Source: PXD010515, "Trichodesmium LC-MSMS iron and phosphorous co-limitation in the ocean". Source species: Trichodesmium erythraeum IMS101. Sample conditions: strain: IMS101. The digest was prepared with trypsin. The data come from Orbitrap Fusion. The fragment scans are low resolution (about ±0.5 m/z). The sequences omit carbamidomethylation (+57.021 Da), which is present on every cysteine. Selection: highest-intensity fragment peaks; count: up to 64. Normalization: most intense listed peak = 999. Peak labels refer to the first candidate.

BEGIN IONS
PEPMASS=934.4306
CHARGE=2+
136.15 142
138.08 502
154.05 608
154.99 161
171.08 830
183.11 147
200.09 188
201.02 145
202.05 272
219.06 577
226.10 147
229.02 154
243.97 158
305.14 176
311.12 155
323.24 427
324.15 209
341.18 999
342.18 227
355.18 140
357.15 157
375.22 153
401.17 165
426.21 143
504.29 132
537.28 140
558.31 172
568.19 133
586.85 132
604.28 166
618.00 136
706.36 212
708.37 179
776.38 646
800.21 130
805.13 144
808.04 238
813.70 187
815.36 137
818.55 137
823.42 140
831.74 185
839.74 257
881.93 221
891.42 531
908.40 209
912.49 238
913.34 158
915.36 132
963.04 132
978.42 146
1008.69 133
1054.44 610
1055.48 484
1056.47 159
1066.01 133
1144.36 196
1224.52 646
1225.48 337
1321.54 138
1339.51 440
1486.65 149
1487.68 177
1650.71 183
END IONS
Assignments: {"136.15": "Imm-Y", "202.05": "b2-NH3", "219.06": "b2", "357.15": "y3-H2O", "375.22": "y3", "604.28": "y5", "776.38": "y7", "891.42": "y8", "1054.44": "y9", "1055.48": "y9+i", "1224.52": "y11", "1225.48": "y11+i", "1339.51": "y12", "1486.65": "y13"}
Possible peptides:
* AM(ox)YFDGLYDATTQTVR (confidence 99%)
Mods: oxidation on M2
Chemical formula: C82H122N20O28S
Monoisotopic mass: 1866.8458 Da
Mass error: +0.4 ppm
Share of listed intensity explained: 33%
Bond coverage: 9 of 15
From protein: Photosystem antenna protein-like (Tery_1667, Q114Y6)
Protein positions: 160-175
Organism: Trichodesmium erythraeum
Stretches of unproven order: A1-M2, G6-L7, A10-T11, T12-Q13, T14-R16